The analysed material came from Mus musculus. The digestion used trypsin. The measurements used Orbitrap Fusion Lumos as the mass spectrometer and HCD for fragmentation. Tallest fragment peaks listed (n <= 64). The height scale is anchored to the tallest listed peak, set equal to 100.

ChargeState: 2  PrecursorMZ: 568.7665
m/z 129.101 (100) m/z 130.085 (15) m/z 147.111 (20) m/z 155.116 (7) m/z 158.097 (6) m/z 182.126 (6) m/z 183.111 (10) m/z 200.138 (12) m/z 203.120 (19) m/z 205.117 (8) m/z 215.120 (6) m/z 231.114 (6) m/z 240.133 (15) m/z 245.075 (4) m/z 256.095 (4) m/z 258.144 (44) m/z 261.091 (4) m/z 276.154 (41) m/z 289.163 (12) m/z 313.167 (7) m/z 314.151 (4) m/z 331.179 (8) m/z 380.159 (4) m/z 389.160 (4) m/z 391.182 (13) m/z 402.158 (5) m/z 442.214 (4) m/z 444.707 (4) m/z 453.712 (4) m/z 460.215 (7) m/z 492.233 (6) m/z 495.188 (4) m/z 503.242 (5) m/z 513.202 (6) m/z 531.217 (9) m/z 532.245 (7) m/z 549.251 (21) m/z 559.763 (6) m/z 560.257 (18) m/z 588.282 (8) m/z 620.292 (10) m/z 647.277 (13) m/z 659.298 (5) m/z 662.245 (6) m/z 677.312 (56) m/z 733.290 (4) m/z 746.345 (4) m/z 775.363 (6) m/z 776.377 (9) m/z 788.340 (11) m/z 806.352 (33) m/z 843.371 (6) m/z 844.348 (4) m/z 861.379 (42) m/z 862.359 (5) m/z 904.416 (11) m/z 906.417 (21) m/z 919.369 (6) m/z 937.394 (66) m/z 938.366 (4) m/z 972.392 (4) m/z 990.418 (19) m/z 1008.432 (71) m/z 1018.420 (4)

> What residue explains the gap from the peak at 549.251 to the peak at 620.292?
The gap amounts to 71.041; the matching residue is alanine (A) at residue mass 71.037.

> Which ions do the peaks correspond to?
129.101 [y1-18] | 1008.432 [y10] | 937.394 [y9] | 677.312 [y7] | 258.144 [y2-18] | 861.379 [b9] | 276.154 [y2] | 806.352 [y8] | 549.251 [y5] | 147.111 [y1] | 990.418 [b10] | 560.257 [parent-17(2+)] | 130.085 [y1-17] | 391.182 [y3] | 200.138 [b2] | 788.340 [y8-18] | 620.292 [y6] | 183.111 [b2-17] | 331.179 [b3] | 588.282 [b6] | 313.167 [b3-18] | 460.215 [b4] | 182.126 [b2-18] | 843.371 [b9-18] | 559.763 [parent-18(2+)] | 919.369 [y9-18] | 492.233 [y4] | 659.298 [y7-18] | 746.345 [b8] | 844.348 [b9-17] | 245.075 [internal DE] | 442.214 [b4-18] | 972.392 [b10-18] | 261.091 [internal ME] | 314.151 [b3-17]

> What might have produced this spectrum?
KAMEGAGTDEK
P(correct): 99%
Runners-up: none
Apparently also in the isolation window: MVEKDQDGGR, 2+, precursor 567.76. Ions: 231.114 [b2] | 289.163 [y3] | 532.245 [y5] | 647.277 [y6] | 775.363 [y7] | 904.416 [y8]